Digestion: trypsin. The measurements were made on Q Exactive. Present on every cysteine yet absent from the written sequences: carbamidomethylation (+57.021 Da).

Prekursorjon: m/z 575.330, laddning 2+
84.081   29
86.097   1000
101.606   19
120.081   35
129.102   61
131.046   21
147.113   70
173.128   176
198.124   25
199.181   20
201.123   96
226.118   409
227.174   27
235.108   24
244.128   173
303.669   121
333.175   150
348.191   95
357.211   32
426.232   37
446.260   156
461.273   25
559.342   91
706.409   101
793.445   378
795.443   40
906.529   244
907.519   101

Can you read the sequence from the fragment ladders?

The precursor m/z of 575.330 at charge 2+ translates to a neutral mass of 1148.645 Da.

y series, C-terminal residue first, counted from water plus a proton (19.018):
y1 147.113: +128.095 = K
y(n) 333.175: +186.062 = a gap that may be W, or A + D, or E + G (this step gives no order)
y(n) 446.260: +113.085 = L/I
y(n) 559.342: +113.082 = L/I
y(n) 706.409: +147.067 = F
y(n) 793.445: +87.036 = S
y(n) 906.529: +113.084 = L/I
Subtract the last y ion from the whole peptide (MH+): 243.12 = a gap that may be D + K, or R + S (this step gives no order)

The b ions, taken from the N-terminus, build up from a proton (1.007):
b1 131.046: +130.039 = S with the terminal +43.01
b2 244.128: +113.082 = L/I
b3 357.211: +113.083 = L/I

Sequence with mass gaps: [+43.0058]-SLLSFLL(186.062 Da)K. L stands for leucine or isoleucine, which have the same mass.

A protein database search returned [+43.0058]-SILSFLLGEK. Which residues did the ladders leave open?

GE weighs 186.064, for the gap of 186.062.
Peptide mass: 1148.644 Da (calculated).

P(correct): 0.90
Explained peaks: Imm-L/I at 86.097, b2-H2O at 226.118, y7 at 793.445, y8 at 906.529, int LS-CO at 173.128, b2 at 244.128, y4 at 446.260, y3 at 333.175, y6 at 706.409, int LS at 201.123, int LSF at 348.191, y5 at 559.342, y1 at 147.113, y1-H2O at 129.102, b4-H2O at 426.232, Imm-F at 120.081, b3 at 357.211, Imm-K-NH3 at 84.081, int IL at 227.174, int ILSF at 461.273, int SF at 235.108, b1 at 131.046, int IL-CO at 199.181